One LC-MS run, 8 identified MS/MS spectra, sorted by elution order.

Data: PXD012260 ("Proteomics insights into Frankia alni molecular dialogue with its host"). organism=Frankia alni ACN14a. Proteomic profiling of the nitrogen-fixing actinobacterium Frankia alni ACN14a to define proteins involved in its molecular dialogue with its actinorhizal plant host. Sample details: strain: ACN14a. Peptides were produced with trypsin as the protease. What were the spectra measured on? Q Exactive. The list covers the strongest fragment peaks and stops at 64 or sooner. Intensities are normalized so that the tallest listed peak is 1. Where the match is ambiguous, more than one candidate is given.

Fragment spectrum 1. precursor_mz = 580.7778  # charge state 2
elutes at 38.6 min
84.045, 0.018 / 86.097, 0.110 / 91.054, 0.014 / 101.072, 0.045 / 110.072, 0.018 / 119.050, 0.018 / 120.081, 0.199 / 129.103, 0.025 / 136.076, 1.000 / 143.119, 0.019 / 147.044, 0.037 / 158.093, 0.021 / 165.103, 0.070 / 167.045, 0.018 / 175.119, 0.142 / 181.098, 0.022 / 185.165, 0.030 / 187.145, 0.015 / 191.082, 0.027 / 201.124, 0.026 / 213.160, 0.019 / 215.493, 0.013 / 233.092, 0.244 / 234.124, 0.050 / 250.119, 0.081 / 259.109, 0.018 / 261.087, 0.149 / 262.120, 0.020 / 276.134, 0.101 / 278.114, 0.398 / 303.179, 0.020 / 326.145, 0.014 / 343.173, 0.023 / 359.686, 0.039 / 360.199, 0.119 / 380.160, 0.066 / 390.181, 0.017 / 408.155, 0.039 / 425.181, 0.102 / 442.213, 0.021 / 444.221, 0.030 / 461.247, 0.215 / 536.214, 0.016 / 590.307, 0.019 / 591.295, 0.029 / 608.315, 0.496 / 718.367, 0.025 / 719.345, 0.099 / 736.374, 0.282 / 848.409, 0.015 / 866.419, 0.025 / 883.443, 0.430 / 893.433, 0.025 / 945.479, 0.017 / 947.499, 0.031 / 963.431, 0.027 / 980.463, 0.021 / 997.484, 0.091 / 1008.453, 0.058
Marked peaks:
ion	m/z
y1	175.119
y2	303.179
y3	360.199
y4	461.247
y5	608.315
y6	736.374
y7	883.443
y8	997.484
b2	278.114
b3	425.181
y1-NH3	158.093
y3-NH3	343.173
y4-NH3	444.221
y5-H2O	590.307
y6-H2O	718.367
y6-NH3	719.345
y6-H2O++	359.686
y7-NH3	866.419
y8-NH3	980.463
b2-NH3	261.087
b3-NH3	408.155
b4-NH3	536.214
a2	250.119
NF-CO internal	234.124
NF internal	262.120
FQ internal	276.134
imm Q-NH3	84.045
imm Q	101.072
imm F	120.081
imm Y	136.076
Plausible peptides:
1. YNFQFTGQR: confident

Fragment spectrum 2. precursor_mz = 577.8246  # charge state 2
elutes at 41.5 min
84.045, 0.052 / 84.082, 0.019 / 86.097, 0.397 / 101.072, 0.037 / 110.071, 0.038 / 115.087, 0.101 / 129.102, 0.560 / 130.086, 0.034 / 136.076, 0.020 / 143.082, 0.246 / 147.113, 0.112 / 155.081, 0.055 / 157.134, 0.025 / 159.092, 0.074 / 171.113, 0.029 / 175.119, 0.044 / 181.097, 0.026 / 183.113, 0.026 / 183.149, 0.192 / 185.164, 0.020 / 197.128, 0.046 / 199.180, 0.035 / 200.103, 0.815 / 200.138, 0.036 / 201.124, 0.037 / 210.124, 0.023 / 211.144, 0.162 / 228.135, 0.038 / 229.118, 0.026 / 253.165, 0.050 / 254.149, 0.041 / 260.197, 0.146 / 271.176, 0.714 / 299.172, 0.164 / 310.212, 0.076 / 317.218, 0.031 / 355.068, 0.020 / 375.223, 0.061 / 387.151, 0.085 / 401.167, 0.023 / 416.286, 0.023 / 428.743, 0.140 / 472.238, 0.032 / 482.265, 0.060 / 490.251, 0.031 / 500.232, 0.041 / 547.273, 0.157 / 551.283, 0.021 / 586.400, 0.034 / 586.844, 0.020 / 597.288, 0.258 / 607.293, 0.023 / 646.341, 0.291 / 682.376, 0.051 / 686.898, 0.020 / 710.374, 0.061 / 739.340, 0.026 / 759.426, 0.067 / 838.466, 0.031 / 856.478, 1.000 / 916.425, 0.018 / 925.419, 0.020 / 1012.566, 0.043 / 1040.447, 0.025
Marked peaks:
ion	m/z
y1	147.113
y2	260.197
y3	375.223
y4	490.251
y5	547.273
y6	646.341
y7	759.426
y8	856.478
y8++	428.743
y10	1012.566
b2	143.082
b3	200.103
b4	299.172
y1-H2O	129.102
y1-NH3	130.086
y4-H2O	472.238
y8-H2O	838.466
a2	115.087
a4	271.176
PI-CO internal	183.149
VP internal	197.128
DI-CO internal	201.124
PI internal	211.144
AGV internal	228.135
DI internal	229.118
GVP internal	254.149
VPI internal	310.212
VGDD internal	387.151
GDDI internal	401.167
PIVGD internal	482.265
PIVGDD internal	597.288
imm K-NH3	84.082
imm L/I	86.097
Plausible peptides:
1. AAGVPIVGDDIK: confident

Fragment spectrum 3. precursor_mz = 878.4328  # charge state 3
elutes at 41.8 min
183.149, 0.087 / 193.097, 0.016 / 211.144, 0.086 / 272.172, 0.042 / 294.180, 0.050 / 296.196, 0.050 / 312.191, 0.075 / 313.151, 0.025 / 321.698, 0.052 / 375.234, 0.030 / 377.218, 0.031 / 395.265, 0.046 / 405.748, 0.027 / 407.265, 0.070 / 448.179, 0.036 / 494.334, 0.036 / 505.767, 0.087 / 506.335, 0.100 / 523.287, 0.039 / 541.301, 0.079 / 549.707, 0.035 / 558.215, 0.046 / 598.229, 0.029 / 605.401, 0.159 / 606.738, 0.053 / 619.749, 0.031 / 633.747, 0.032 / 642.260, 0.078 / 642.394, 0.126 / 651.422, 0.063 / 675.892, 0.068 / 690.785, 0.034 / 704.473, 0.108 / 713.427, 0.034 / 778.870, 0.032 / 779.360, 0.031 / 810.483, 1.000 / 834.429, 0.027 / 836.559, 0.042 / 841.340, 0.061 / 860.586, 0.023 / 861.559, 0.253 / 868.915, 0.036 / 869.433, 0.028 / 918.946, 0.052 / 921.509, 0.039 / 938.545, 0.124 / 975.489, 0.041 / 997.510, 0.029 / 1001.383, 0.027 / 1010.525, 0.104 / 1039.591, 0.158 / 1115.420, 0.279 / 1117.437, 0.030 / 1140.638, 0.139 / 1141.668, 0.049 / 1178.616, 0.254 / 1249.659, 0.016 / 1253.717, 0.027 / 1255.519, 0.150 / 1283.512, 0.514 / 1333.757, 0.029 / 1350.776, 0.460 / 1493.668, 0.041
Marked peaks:
ion	m/z
y3	375.234
y6	642.394
y6++	321.698
y7	713.427
y8	810.483
y8++	405.748
y9	938.545
y10	1039.591
y11	1140.638
y12	1253.717
y13	1350.776
y13++	675.892
b7	841.340
b8	1001.383
b9	1115.420
b9++	558.215
b10++	606.738
b11	1283.512
b11++	642.260
b12++	690.785
b13	1493.668
y9-NH3	921.509
y13-NH3	1333.757
b9-NH3++	549.707
b10-NH3++	598.229
b11-NH3++	633.747
a2	193.097
a11	1255.519
PL-CO internal	183.149
PL internal	211.144
PLT-H2O internal	294.180
PLT internal	312.191
PLTTQ internal	541.301
Plausible peptides:
1. GYADRYDC[+57.0215]NPAPLTTQPAPGIVTR: confident

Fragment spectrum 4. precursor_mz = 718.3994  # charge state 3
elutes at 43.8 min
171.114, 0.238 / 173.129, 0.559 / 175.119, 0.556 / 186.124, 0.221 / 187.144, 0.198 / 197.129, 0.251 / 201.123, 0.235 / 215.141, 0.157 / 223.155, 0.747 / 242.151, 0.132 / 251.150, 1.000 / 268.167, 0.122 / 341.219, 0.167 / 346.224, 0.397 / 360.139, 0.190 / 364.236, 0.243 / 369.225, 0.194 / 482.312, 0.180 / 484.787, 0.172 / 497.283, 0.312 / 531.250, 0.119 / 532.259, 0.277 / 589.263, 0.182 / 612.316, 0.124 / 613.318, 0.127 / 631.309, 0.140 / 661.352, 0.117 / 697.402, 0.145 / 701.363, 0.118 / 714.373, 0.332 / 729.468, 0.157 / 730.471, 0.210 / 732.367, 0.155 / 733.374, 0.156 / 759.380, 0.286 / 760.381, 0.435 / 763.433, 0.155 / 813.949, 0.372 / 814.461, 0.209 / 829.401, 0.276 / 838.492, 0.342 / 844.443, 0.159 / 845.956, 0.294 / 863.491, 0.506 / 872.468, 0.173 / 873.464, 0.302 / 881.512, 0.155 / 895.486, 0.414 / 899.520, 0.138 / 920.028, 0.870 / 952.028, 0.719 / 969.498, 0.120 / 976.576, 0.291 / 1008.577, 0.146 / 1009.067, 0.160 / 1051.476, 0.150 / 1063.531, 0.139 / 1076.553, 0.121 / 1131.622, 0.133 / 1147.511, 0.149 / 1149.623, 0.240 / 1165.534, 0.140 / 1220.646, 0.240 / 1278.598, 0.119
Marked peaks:
ion	m/z
y1	175.119
y17++	845.956
y18++	895.486
y19++	952.028
y20++	1008.577
b2	251.150
b3	364.236
y7-CH4SO	814.461
y17-CH4SO++	813.949
y18-CH4SO++	863.491
y19-CH4SO++	920.028
y20-CH4SO++	976.576
b3-H2O	346.224
a2	223.155
AGI internal	242.151
VAGI internal	341.219
Plausible peptides:
1. HLIVTSGGGVAGILSM[+15.9949]RDVVR: fairly confident

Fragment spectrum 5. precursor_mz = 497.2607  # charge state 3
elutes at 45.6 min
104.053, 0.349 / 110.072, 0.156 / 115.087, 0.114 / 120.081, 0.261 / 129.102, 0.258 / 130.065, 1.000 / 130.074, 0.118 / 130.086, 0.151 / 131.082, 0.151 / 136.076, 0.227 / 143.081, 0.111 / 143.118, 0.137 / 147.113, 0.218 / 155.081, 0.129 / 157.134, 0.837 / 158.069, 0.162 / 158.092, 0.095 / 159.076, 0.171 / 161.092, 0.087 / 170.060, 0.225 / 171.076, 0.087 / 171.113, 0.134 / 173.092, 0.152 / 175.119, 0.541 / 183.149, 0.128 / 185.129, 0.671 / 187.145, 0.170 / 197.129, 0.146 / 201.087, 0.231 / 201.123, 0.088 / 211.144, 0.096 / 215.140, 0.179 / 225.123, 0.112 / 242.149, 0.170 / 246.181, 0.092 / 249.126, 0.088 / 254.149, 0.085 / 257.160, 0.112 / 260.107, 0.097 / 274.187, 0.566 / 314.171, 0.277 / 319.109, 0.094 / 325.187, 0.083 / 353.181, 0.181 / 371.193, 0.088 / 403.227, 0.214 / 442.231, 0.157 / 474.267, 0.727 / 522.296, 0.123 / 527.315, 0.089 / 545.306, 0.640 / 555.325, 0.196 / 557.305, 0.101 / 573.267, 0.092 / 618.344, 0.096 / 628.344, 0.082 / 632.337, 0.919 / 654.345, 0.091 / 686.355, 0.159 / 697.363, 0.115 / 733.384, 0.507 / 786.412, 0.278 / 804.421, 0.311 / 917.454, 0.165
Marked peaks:
ion	m/z
y1	175.119
y2	274.187
y3	403.227
y4	474.267
y5	545.306
y6	632.337
y7	733.384
y8	804.421
b2	185.129
b3	314.171
b7	686.355
y1-NH3	158.092
y2-NH3	257.160
y8-H2O	786.412
y9-H2O	917.454
a2	157.134
AA-CO internal	115.087
SA-CO internal	131.082
AA internal	143.081
LG-CO internal	143.118
AT-H2O internal	155.081
SA internal	159.076
LG internal	171.113
AT internal	173.092
AE internal	201.087
LGA internal	242.149
GAM internal	260.107
AELG internal	371.193
imm M	104.053
Plausible peptides:
1. LAELGAMATSAAEVR: confident

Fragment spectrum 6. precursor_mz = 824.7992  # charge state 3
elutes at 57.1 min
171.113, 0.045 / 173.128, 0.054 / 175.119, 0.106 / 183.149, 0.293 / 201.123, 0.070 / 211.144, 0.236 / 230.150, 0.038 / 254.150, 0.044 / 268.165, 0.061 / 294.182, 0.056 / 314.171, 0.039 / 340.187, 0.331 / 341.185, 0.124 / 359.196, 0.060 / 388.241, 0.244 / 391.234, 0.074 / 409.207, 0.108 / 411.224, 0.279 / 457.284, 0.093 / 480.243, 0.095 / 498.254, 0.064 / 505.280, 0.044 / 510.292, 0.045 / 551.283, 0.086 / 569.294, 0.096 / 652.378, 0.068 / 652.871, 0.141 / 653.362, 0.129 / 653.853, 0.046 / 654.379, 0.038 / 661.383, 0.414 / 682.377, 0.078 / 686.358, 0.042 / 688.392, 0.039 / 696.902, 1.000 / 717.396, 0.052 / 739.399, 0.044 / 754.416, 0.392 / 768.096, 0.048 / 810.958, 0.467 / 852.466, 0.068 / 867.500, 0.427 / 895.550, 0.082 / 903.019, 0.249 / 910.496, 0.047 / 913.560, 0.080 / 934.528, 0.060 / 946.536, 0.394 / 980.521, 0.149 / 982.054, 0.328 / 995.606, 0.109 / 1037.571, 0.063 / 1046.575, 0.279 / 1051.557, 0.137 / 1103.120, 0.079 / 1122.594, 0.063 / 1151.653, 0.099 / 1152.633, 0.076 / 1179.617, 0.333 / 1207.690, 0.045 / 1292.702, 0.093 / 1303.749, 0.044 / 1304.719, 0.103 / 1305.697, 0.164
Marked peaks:
ion	m/z
y1	175.119
y3	388.241
y8	913.560
y8++	457.284
y12++	661.383
y13++	696.902
y14++	754.416
y15++	810.958
y16++	867.500
y17++	903.019
y18++	946.536
y19++	982.054
y20++	1046.575
y21++	1103.120
y22+++	768.096
b2	171.113
b3	268.165
b5	510.292
b8	739.399
y8-H2O	895.550
y11-NH3	1207.690
y12-H2O	1303.749
y12-H2O++	652.378
y12-NH3++	652.871
y13-NH3++	688.392
y20-H2O++	1037.571
PL-CO internal	183.149
PL internal	211.144
PPV internal	294.182
LEA internal	314.171
PLE internal	340.187
PPVD internal	409.207
APLE internal	411.224
PLEAS internal	498.254
PLEASA internal	569.294
Plausible peptides:
1. VAPLEASALLDAPPVDVIVVDGRR: confident

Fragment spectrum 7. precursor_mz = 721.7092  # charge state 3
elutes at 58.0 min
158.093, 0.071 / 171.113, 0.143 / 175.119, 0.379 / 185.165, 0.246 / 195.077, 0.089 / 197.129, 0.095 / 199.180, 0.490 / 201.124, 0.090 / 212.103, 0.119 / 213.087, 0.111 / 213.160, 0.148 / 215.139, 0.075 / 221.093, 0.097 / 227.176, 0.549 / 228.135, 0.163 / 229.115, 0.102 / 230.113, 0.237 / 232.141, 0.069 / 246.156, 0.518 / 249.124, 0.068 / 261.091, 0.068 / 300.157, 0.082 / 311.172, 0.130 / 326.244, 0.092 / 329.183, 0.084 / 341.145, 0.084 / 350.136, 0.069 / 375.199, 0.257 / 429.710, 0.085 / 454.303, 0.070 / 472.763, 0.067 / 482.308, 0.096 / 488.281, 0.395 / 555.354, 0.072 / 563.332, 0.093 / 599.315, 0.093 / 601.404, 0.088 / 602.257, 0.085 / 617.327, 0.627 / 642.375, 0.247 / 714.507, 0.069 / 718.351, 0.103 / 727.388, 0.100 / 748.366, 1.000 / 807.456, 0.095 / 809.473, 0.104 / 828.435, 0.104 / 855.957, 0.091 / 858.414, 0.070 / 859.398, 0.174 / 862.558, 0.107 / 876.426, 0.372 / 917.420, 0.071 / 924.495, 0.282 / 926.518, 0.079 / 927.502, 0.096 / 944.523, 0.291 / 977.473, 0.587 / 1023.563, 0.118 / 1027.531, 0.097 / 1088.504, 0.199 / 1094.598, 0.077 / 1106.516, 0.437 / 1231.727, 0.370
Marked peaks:
ion	m/z
y1	175.119
y2	246.156
y3	375.199
y4	488.281
y5	617.327
y6	748.366
y7	876.426
y8	977.473
y9	1106.516
b2	227.176
b3	326.244
b4	454.303
b5	555.354
b9	944.523
y1-NH3	158.093
y5-H2O	599.315
y7-H2O	858.414
y7-NH3	859.398
y7-H2O++	429.710
y9-H2O	1088.504
b9-H2O	926.518
b9-NH3	927.502
a2	199.180
GL internal	171.113
LV-CO internal	185.165
QT-H2O internal	212.103
LV internal	213.160
VQ internal	228.135
QT internal	230.113
TF internal	249.124
ME internal	261.091
GLE internal	300.157
VQT-H2O internal	311.172
VQT internal	329.183
Plausible peptides:
1. LLVQTFANGLETQMELEAR: confident

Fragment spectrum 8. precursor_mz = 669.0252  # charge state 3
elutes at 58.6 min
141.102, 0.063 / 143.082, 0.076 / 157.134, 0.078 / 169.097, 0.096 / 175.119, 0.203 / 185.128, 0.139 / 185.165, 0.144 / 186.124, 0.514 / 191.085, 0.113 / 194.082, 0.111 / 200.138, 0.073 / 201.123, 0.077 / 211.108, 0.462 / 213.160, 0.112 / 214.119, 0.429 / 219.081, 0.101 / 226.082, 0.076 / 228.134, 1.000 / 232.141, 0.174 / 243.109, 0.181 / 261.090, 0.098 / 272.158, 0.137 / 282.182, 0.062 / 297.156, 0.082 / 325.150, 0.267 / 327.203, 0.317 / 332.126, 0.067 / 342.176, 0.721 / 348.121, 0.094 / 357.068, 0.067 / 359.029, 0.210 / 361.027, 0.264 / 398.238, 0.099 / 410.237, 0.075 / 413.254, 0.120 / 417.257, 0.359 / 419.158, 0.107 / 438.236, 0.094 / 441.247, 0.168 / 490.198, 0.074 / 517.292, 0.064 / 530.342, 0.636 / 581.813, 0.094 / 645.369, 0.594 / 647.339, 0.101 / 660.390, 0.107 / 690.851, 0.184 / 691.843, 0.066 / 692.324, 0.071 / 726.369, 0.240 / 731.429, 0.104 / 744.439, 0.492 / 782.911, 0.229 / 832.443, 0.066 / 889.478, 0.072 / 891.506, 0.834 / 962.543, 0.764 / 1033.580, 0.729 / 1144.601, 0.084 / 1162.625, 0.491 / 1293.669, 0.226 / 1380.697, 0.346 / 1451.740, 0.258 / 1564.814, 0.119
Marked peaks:
ion	m/z
y1	175.119
y2	232.141
y4	417.257
y5	530.342
y6	645.369
y7	744.439
y8	891.506
y9	962.543
y10	1033.580
y10++	517.292
y11	1162.625
y11++	581.813
y12	1293.669
y12++	647.339
y13	1380.697
y13++	690.851
y14	1451.740
y14++	726.369
y15	1564.814
y15++	782.911
y16++	832.443
y17++	889.478
b2	228.134
b3	342.176
b4	441.247
y11-H2O	1144.601
b2-NH3	211.108
b3-NH3	325.150
a2	200.138
a4	413.254
AA internal	143.082
LA-CO internal	157.134
LA internal	185.128
VL-CO internal	185.165
GK internal	186.124
SM-CO internal	191.085
VL internal	213.160
NV internal	214.119
SM internal	219.081
QN internal	243.109
ME internal	261.090
LAS internal	272.158
NVL internal	327.203
MEA internal	332.126
SME internal	348.121
NVLA internal	398.238
ASME internal	419.158
Plausible peptides:
1. VQNVLASMEAAFVDIGKGR: confident